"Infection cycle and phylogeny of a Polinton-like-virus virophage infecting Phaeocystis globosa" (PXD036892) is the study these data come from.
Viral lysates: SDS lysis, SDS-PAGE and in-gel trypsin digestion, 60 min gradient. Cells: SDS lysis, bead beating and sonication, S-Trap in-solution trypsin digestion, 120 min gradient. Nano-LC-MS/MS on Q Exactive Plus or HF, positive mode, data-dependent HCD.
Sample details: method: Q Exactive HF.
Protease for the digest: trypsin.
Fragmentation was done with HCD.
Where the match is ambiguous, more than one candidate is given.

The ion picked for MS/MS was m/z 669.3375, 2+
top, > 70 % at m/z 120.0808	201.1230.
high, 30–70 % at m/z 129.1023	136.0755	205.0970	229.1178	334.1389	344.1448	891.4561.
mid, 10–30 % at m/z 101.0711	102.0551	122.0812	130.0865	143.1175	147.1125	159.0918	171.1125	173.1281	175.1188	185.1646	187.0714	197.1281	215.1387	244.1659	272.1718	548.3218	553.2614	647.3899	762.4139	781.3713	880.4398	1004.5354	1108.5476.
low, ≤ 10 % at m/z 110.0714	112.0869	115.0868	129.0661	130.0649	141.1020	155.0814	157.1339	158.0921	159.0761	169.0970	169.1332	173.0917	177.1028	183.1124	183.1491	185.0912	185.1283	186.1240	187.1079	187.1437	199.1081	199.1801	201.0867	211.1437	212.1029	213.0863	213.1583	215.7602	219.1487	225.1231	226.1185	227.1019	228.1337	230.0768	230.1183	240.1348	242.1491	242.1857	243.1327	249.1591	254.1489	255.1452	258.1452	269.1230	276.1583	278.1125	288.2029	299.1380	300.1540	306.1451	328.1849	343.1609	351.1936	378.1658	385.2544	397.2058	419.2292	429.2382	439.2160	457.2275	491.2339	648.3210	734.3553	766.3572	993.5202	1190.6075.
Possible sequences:
1. FGEIEDVYLPR: high, 99%
Molecular formula: C62H92N14O19; Error: -4.4 ppm; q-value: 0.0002; Measured neutral mass: 1336.660 Da; Order taken from the database: none
Peak labels: {"120.0808": "immonium F", "344.1448": "internal-EDV", "136.0755": "immonium Y", "891.4561": "y7", "334.1389": "b3", "205.0970": "b2", "175.1188": "y1", "762.4139": "y6", "272.1718": "y2", "647.3899": "y5", "548.3218": "y4", "1004.5354": "y8", "102.0551": "immonium E", "1190.6075": "y10", "255.1452": "y2-NH3", "177.1028": "a2", "385.2544": "y3", "457.2275": "internal-IEDV", "306.1451": "a3", "300.1540": "internal-GEI", "158.0921": "y1-NH3", "378.1658": "internal-DVY", "112.0869": "immonium R-NH3"}